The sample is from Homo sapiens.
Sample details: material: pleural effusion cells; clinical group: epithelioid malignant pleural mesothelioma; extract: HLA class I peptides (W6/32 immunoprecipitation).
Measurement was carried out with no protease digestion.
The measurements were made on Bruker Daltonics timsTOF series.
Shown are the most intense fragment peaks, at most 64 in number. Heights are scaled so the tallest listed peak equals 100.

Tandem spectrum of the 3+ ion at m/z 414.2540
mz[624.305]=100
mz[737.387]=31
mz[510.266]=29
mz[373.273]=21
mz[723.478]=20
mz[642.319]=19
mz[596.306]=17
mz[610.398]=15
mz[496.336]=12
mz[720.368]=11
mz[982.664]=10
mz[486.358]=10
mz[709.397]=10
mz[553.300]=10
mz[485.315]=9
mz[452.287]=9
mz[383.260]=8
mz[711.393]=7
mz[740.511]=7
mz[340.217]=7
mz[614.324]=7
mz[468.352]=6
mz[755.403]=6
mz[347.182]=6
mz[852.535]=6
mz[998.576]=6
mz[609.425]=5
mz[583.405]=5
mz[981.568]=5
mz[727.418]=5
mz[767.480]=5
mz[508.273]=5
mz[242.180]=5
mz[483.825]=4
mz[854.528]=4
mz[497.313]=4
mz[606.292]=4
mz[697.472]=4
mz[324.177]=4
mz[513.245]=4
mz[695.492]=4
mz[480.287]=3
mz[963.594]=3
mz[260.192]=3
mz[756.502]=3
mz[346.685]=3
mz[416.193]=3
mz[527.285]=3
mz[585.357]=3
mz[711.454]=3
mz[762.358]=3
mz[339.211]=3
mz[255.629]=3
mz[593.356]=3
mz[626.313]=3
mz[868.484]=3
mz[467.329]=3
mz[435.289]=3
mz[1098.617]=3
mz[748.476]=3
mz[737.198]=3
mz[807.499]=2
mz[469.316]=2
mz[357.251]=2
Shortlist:
* EEIRNIILKL	almost certain
Modified residues: none; Cleavages seen: 7 of 9; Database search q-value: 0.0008; Source protein: Sentrin-specific protease 6 (SENP6, Q9GZR1); Location: 1069-1078; Organism: Homo sapiens; Neutral mass: 1239.740 Da; Order not fixed by the main ion series: K9-L10
Annotation: y2-H2O at 242.180 | b4-H2O(2+) at 255.629 | y2 at 260.192 | y6(2+) at 357.251 | y3 at 373.273 | y7(2+) at 435.289 | y4-H2O at 468.352 | y4-NH3 at 469.316 | y4 at 486.358 | int(IRNI) at 497.313 | b4-H2O at 510.266 | a5 at 614.324 | b5-H2O at 624.305 | b5 at 642.319 | b6-H2O at 737.387 | b6 at 755.403 | y7-NH3 at 852.535 | b7 at 868.484 | b8-H2O at 963.594 | b8 at 981.568 | y8 at 982.664